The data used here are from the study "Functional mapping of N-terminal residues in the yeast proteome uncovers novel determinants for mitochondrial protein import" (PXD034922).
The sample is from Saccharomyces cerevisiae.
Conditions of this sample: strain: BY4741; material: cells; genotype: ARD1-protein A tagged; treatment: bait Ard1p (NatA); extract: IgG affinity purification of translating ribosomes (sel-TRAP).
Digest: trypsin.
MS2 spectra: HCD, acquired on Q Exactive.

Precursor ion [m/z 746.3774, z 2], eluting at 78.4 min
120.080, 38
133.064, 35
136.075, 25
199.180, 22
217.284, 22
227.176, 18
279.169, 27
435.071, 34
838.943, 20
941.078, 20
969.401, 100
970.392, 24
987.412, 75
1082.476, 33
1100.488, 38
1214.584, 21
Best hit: VDHSNAFESILIF, probability 0.90
Molecular formula: C69H102N16O21
Mass error: -0.2 ppm
Order not shown by the fragments: V1-S9, I12-F13
Identified fragments: 120.080 imm(F); 199.180 internal IL-CO; 227.176 internal IL; 279.169 y2; 969.401 b9-H2O; 970.392 b9-NH3; 987.412 b9; 1082.476 b10-H2O; 1100.488 b10